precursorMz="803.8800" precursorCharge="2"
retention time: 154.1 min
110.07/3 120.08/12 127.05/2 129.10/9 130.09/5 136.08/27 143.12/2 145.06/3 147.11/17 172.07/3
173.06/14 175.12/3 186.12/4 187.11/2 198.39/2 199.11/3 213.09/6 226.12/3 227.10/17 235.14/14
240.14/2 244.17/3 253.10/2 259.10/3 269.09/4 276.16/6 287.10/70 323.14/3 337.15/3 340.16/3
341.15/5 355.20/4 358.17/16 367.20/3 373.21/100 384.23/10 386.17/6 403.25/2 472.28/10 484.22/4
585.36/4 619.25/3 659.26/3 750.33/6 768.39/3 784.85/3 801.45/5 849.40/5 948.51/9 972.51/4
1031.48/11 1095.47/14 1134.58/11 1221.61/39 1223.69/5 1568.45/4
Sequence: DGNVSGEFTDLVPEK, very likely, 90%
Chemical formula: C69H107N17O27; Monoisotopic mass: 1605.7522 Da; Error: -4.2 ppm; Backbone bonds with an ion: 10 of 14; Species: Homo sapiens; Order not shown by the fragments: D1-G2, G6-E7, F8-D10
Fragment matches:
- 147.11: y1 +K
- 276.16: y2 +E
- 373.21: y3 +P
- 472.28: y4 +V
- 585.36: y5 +L
- 948.51: y8 +FTD
- 1134.58: y10 +GE
- 1221.61: y11 +S
- 173.06: b2 +DG
- 287.10: b3 +N
- 386.17: b4 +V
- 659.26: b7 +SGE
- 129.10: y1-H2O
- 130.09: y1-NH3
- 355.20: y3-H2O
- 269.09: b3-H2O
- 145.06: a2
- 259.10: a3
- 358.17: a4
- 172.07: internal-GN
- 187.11: internal-VS
- 199.11: internal-PE-CO
- 227.10: internal-PE
- 120.08: imm. F

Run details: The sample was obtained from Homo sapiens. The sample: strain: HEK293T; material: cells; method: Q Exactive, data-dependent MS/MS. Fragmentation method: HCD.